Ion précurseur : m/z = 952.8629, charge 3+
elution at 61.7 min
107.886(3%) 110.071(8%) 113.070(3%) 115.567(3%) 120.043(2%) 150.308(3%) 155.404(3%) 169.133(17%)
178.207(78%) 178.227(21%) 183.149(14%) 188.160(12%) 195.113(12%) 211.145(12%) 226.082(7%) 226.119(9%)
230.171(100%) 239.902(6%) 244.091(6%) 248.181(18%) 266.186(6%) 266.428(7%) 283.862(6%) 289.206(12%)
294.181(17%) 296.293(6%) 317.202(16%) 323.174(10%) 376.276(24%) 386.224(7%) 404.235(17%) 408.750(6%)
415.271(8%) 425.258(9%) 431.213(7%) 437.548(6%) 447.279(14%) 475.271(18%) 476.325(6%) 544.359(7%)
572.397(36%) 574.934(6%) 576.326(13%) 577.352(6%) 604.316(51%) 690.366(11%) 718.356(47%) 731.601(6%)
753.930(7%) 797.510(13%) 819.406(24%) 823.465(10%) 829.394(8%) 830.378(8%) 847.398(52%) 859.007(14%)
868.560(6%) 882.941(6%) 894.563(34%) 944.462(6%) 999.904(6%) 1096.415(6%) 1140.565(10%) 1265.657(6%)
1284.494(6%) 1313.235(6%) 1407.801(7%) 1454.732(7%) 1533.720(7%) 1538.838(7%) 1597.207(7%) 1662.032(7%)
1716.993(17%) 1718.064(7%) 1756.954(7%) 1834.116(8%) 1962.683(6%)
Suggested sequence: [TMT6plex]-SSAENEPPVPLVGNWRPPQPVK[TMT6plex]
Confidence: high, 99%
Other possibilities: none close
Mods: a TMT 6/10/11-plex tag on the N-terminus and a TMT 6/10/11-plex tag on K22
Elemental formula: C124[13C]8H208N32[15N]2O36
Mass error: -1.1 ppm
Explained intensity: 62%
Organism: Mus musculus
Observed mass: 2855.567 Da
Identified fragments:
- whole tag, 230.171
- b6, 847.398
- b4, 604.316
- b5, 718.356
- y3, 572.397
- y6, 894.563
- y1, 376.276
- a6, 819.406
- b3, 475.271
- b2, 404.235
- int. PPV, 294.181
- y13, 1716.993
- b1, 317.202
- int. PL-CO, 183.149
- a3, 447.279
- y13 2+, 859.007
- y5, 797.510
- int. PL, 211.145
- int. PP, 195.113
- a1, 289.206
- a5, 690.366
- int. PPQ, 323.174
- b9, 1140.565
- int. PQ, 226.119
- b6-NH3, 830.378
- b6-H2O, 829.394
- y10, 1407.801
- b2-H2O, 386.224
- int. EN-H2O, 226.082
- y11 2+, 753.930
- b7, 944.462
- int. EN, 244.091

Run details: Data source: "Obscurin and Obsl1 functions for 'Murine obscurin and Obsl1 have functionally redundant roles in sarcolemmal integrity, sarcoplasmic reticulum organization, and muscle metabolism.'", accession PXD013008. Sample origin: Mus musculus. Experimental condition: run type: fraction series; material: soleus muscle. The protease here was trypsin. Instrument: LTQ Orbitrap Elite (fragmentation by HCD).